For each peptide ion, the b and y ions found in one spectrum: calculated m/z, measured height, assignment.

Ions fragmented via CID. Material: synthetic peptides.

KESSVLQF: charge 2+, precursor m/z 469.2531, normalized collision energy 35
166.086   0.35 [y1]
216.608   0.01 [b4++]
258.145   0.02 [b2]
294.145   0.30 [y2]
322.684   0.21 [b6++]
345.177   0.04 [b3]
407.229   0.28 [y3]
432.209   0.05 [b4]
506.297   0.04 [y4]
531.277   0.72 [b5]
593.329   0.03 [y5]
644.361   0.86 [b6]
680.361   0.04 [y6]
772.420   1.00 [b7]
809.404   0.01 [y7]

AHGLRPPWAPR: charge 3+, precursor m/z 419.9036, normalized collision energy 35
133.566   0.01 [b3++]
172.108   0.01 [y3++]
175.119   0.01 [y1]
190.108   0.01 [b4++]
209.103   0.12 [b2]
265.148   0.01 [y4++]
266.125   0.01 [b3]
268.159   0.01 [b5++]
272.172   0.01 [y2]
313.674   0.01 [y5++]
343.209   0.01 [y3]
362.200   0.02 [y6++]
365.211   0.01 [b7++]
379.209   0.01 [b4]
440.251   0.01 [y7++]
458.251   0.01 [b8++]
493.770   0.01 [b9++]
496.793   0.05 [y8++]
525.304   1.00 [y9++]
529.288   0.01 [y4]
535.310   0.01 [b5]
542.296   0.01 [b10++]
593.833   0.01 [y10++]
626.341   0.01 [y5]
632.363   0.01 [b6]
723.394   0.01 [y6]
879.495   0.01 [y7]
915.495   0.01 [b8]

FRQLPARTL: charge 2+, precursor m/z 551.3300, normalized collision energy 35
230.648   0.01 [y4++]
233.150   0.11 [y2]
273.163   0.01 [b4++]
279.174   0.04 [y5++]
304.177   0.38 [b2]
321.690   0.04 [b5++]
335.716   0.01 [y6++]
357.208   0.03 [b6++]
389.251   0.05 [y3]
432.235   0.14 [b3]
435.259   1.00 [b7++]
460.288   0.09 [y4]
477.796   0.15 [y8++]
485.783   0.80 [b8++]
545.319   0.32 [b4]
557.341   0.62 [y5]
642.372   0.03 [b5]
670.425   0.39 [y6]
713.409   0.25 [b6]
798.483   0.84 [y7]
869.510   0.01 [b7]
954.584   0.02 [y8]
970.558   0.02 [b8]

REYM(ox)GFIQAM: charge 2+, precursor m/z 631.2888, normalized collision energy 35
221.095   0.08 [y2]
286.151   0.01 [b2]
327.139   0.01 [b5++]
349.154   0.11 [y3]
400.673   0.02 [b6++]
449.214   0.03 [b3]
457.215   0.05 [b7++]
462.238   0.08 [y4]
521.245   0.14 [b8++]
556.763   1.00 [b9++]
596.250   0.05 [b4]
609.307   0.03 [y5]
653.271   0.02 [b5]
666.328   0.02 [y6]
800.340   0.17 [b6]
813.363   0.03 [y7]
913.424   0.26 [b7]
976.427   0.01 [y8]
1041.482   0.24 [b8]
1112.519   0.04 [b9]

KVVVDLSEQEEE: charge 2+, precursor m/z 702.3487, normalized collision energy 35
228.171   0.02 [b2]
277.103   0.09 [y2]
327.239   0.15 [b3]
371.229   0.05 [b7++]
406.146   0.06 [y3]
426.307   0.39 [b4]
534.204   0.18 [y4]
541.334   0.22 [b5]
564.301   0.20 [b10++]
628.822   1.00 [b11++]
654.419   0.79 [b6]
663.247   0.14 [y5]
741.451   0.26 [b7]
750.279   0.52 [y6]
863.363   0.19 [y7]
870.493   0.33 [b8]
978.390   0.42 [y8]
998.552   0.35 [b9]
1077.458   0.31 [y9]
1127.594   0.52 [b10]
1176.527   0.09 [y10]
1256.637   0.21 [b11]
1275.595   0.03 [y11]

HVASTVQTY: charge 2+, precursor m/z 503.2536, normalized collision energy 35
182.081   0.24 [y1]
198.106   0.01 [b4++]
237.135   0.04 [b2]
283.129   0.61 [y2]
298.164   0.02 [b6++]
308.172   0.01 [b3]
362.193   0.05 [b7++]
395.204   0.03 [b4]
411.187   0.22 [y3]
412.717   1.00 [b8++]
496.251   0.02 [b5]
510.256   0.01 [y4]
595.320   0.37 [b6]
611.304   0.01 [y5]
698.336   0.02 [y6]
723.378   0.85 [b7]
769.373   0.01 [y7]
824.426   0.50 [b8]
868.441   0.01 [y8]

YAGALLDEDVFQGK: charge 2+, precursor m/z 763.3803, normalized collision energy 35
235.108   0.05 [b2]
292.129   0.07 [b3]
332.193   0.09 [y3]
363.166   0.09 [b4]
411.703   0.01 [y7++]
469.217   0.01 [y8++]
476.250   0.27 [b5]
479.261   0.26 [y4]
525.759   0.01 [y9++]
578.330   0.14 [y5]
582.301   0.04 [y10++]
589.334   0.29 [b6]
646.330   0.11 [y12++]
681.849   0.04 [y13++]
693.357   0.15 [y6]
704.361   0.13 [b7]
822.399   0.21 [y7]
833.404   0.04 [b8]
937.426   1.00 [y8]
948.431   0.09 [b9]
1047.499   0.17 [b10]
1050.510   0.94 [y9]
1163.594   0.48 [y10]
1194.568   0.13 [b11]
1234.631   0.03 [y11]
1291.653   0.17 [y12]
1322.626   0.19 [b12]
1362.690   0.01 [y13]
1379.648   0.04 [b13]

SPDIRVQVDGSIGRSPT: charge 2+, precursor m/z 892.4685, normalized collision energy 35
300.119   0.01 [b3]
304.150   0.01 [y3]
413.203   0.01 [b4]
445.222   0.01 [y9++]
448.253   0.01 [b8++]
460.251   0.01 [y4]
517.273   0.01 [y5]
534.278   0.01 [b10++]
569.304   0.01 [b5]
577.794   0.01 [b11++]
608.320   0.01 [y12++]
630.357   0.01 [y6]
634.336   0.02 [b12++]
668.373   0.01 [b6]
686.371   0.02 [y13++]
717.389   0.01 [y7]
740.897   0.06 [b14++]
742.913   1.00 [y14++]
774.410   0.40 [y8]
784.413   0.04 [b15++]
796.431   0.01 [b7]
800.426   0.21 [y15++]
832.939   0.03 [b16++]
895.500   0.01 [b8]
988.506   0.01 [y10]
1010.527   0.30 [b9]
1067.548   0.01 [b10]
1116.564   0.01 [y11]
1154.580   0.01 [b11]
1215.633   0.02 [y12]
1267.664   0.01 [b12]
1324.686   0.01 [b13]
1371.734   0.01 [y13]
1480.787   0.01 [b14]
1484.818   0.01 [y14]
1567.819   0.01 [b15]

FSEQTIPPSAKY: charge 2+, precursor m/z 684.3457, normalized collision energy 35
235.108   0.01 [b2]
310.176   0.02 [y2]
331.679   0.01 [y6++]
364.150   0.01 [b3]
381.213   0.01 [y3]
388.221   0.01 [y7++]
468.245   0.01 [y4]
492.209   0.04 [b4]
502.774   0.01 [y9++]
565.298   0.03 [y5]
567.295   0.02 [y10++]
593.257   0.03 [b5]
610.812   0.01 [y11++]
662.351   1.00 [y6]
706.341   0.21 [b6]
775.435   0.04 [y7]
803.393   0.01 [b7]
876.483   0.04 [y8]
900.446   0.01 [b8]
987.478   0.01 [b9]
1004.541   0.02 [y9]
1058.515   0.02 [b10]
1133.584   0.01 [y10]
1186.610   0.01 [b11]
1220.616   0.01 [y11]

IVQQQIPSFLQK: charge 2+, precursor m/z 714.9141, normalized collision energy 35
213.160   0.04 [b2]
275.171   0.12 [y2]
341.218   0.28 [b3]
360.208   0.01 [y6++]
388.255   0.26 [y3]
469.277   0.19 [b4]
535.324   0.19 [y4]
544.809   0.03 [y9++]
597.336   0.73 [b5]
608.838   1.00 [y10++]
622.356   0.13 [y5]
658.372   0.12 [y11++]
710.420   0.01 [b6]
719.409   0.91 [y6]
807.472   0.07 [b7]
832.493   0.96 [y7]
894.504   0.03 [b8]
960.551   0.38 [y8]
1041.573   0.17 [b9]
1088.610   0.40 [y9]
1154.657   0.14 [b10]
1216.668   0.12 [y10]
1282.715   0.14 [b11]
1315.737   0.01 [y11]

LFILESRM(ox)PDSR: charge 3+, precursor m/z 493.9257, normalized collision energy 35
175.119   0.01 [y1]
189.093   0.01 [y3++]
237.619   0.01 [y4++]
261.160   0.27 [b2]
262.151   0.16 [y2]
311.137   0.01 [y5++]
374.244   0.10 [b3]
377.178   0.01 [y3]
389.187   0.02 [y6++]
430.255   0.03 [b7++]
432.703   0.10 [y7++]
474.231   0.05 [y4]
487.328   0.01 [b4]
497.225   0.01 [y8++]
503.773   0.03 [b8++]
553.767   0.55 [y9++]
609.813   0.20 [b10++]
610.309   1.00 [y10++]
616.370   0.02 [b5]
621.266   0.02 [y5]
653.329   0.01 [b11++]
683.843   0.13 [y11++]
703.403   0.01 [b6]
777.367   0.01 [y6]
859.504   0.01 [b7]
864.399   0.01 [y7]
1006.539   0.01 [b8]
1106.526   0.01 [y9]
1219.610   0.01 [y10]

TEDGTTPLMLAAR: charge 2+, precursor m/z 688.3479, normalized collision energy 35
231.098   0.08 [b2]
246.156   0.03 [y2]
317.193   0.09 [y3]
337.705   0.01 [y6++]
346.124   0.06 [b3]
386.231   0.01 [y7++]
403.146   0.02 [b4]
430.277   0.10 [y4]
436.755   0.01 [y8++]
487.279   0.01 [y9++]
504.194   0.06 [b5]
561.318   0.06 [y5]
573.303   0.09 [y11++]
605.241   0.15 [b6]
674.402   0.01 [y6]
702.294   0.01 [b7]
771.455   1.00 [y7]
815.378   0.02 [b8]
872.502   0.44 [y8]
946.419   0.04 [b9]
973.550   0.07 [y9]
1030.571   0.15 [y10]
1059.503   0.05 [b10]
1130.540   0.03 [b11]
1145.598   0.39 [y11]
1201.577   0.02 [b12]